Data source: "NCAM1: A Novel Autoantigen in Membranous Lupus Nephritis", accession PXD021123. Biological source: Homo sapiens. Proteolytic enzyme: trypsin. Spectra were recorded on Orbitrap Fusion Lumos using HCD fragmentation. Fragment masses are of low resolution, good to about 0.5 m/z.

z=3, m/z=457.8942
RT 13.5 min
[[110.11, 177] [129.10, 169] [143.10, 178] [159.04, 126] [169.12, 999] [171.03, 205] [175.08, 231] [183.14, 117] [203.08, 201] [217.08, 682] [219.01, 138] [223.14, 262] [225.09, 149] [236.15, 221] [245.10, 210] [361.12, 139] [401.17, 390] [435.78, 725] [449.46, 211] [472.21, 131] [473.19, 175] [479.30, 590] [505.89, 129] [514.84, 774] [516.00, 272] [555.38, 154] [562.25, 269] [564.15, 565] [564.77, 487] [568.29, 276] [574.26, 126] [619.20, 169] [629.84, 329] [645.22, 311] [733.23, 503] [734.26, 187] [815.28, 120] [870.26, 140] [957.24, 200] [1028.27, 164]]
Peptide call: LMVASHNEESVR (confidence 99%)
Modifications: none | Theoretical neutral mass: 1370.6612 Da | Precursor error: -0.3 ppm | Share of listed intensity explained: 55% | Bonds covered: 9 of 11 | From protein: Hydroxyproline dehydrogenase (PRODH2, Q9UF12) | Residues: 355-366 | Taxon: Homo sapiens | Order not fixed by the main ion series: S10-V11
Marked peaks:
110.11 H immonium
175.08 y1
217.08 a2
245.10 b2
361.12 y3
435.78 y7^2+
472.21 y4-H2O
473.19 y4-NH3
479.30 y8^2+
505.89 y9-H2O^2+ or b9^2+
514.84 y9^2+
555.38 y10-H2O^2+
564.15 y10^2+
619.20 y5
629.84 y11^2+
733.23 y6
734.26 y6 isotope
870.26 y7
957.24 y8
1028.27 y9